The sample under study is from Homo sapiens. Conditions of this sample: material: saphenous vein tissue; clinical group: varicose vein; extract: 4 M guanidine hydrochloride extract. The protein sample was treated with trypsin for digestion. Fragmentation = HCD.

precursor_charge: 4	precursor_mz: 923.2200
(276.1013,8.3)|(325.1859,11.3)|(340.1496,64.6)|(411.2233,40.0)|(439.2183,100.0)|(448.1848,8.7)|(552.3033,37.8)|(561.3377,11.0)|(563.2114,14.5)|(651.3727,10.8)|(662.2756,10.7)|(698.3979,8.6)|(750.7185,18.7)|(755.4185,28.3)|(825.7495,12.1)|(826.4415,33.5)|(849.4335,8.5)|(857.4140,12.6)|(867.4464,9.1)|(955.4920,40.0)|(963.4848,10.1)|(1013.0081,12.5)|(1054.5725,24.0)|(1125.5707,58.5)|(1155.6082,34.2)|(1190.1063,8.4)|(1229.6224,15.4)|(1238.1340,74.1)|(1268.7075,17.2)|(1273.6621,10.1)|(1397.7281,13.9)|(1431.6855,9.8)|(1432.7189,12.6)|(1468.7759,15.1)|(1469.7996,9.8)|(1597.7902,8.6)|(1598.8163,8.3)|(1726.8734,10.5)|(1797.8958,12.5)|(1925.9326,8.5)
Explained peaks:
- y5, 561.3377
- y6, 698.3979
- y7, 755.4185
- y8, 826.4415
- y9, 955.4920
- y10, 1054.5725
- y11, 1155.6082
- y12, 1268.7075
- y13, 1397.7281
- y14, 1468.7759
- y15, 1597.7902
- y16, 1726.8734
- y17, 1797.8958
- y18, 1925.9326
- y18^2+, 963.4848
- y19^2+, 1013.0081
- y21^2+, 1125.5707
- y21^3+, 750.7185
- y24^2+, 1238.1340
- y24^3+, 825.7495
- y25^2+, 1273.6621
- y25^3+, 849.4335
- y24-NH3^2+, 1229.6224
- b3-NH3, 340.1496
- b4-NH3, 439.2183
- b5-NH3, 552.3033
- b6-NH3, 651.3727
- b8-NH3, 867.4464
- internal-PQV, 325.1859
Call: QVEVIVDTGAMAPGAPQVQAEEAELTVEAGHTATLR picked at isotope +1
Certainty: 85%
Lower-ranked matches: Q(deam)VEVIVDTGAMAPGAPQVQAEEAELTVEAGHTATLR (5%)
A deamidated peptide is hard to tell from a heavier isotope of the unmodified one.
Explained intensity: 83%
Source protein: Basement membrane-specific heparan sulfate proteoglycan core protein (HSPG2, P98160)
Species: Homo sapiens
Order not fixed by the main ion series: Q1-M11, P13-A15, P16-Q17, T32-R36